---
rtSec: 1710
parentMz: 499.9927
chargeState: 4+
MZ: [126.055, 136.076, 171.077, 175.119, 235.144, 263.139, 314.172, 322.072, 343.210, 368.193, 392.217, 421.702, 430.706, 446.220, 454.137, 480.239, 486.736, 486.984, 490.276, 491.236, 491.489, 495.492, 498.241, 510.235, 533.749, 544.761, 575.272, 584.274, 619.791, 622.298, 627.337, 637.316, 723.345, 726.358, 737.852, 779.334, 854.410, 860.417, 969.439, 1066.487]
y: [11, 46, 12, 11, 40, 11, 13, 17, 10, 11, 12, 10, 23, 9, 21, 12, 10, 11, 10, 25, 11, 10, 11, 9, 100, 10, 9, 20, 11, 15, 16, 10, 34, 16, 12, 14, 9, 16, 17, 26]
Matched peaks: y6 723.345, y7^2+ 430.706, y5 622.298, b8-NH3 779.334, y8^2+ 480.239, y13^2+ 737.852, b4-H2O 368.193, y1 175.119, y7-H2O^2+ 421.702, y9^2+ 544.761, prec-H2O^4+ 495.492, b9-H2O^2+ 446.220
Sequence: QSAVHSADLEVHTSC(cam)TVR [highly likely, 90%]
Theoretical neutral mass: 1995.9432 Da | Error: -0.8 ppm | Intensity explained: 24% | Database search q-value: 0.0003 | Source protein: DNA, SC012 (AO090012000254, Q2UDA3) | Location: 238-255 | Order taken from the database: Q1-H5, S6-L9, S14-V17
Probable co-eluting peptide: VYATPDQDIEHGR [z=3] - b2 263.139, y4 498.241, y6 726.358, y7 854.410, y8 969.439, y9 1066.487

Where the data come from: Organisms in this study: Lathyrus oleraceus and Aspergillus oryzae RIB40. Experimental condition: material: aqueous extract of colonized pea; time: 7 days; medium: whole yellow pea (solid-state fermentation). Proteins were proteolysed with trypsin. MS instrument: Orbitrap Exploris 480.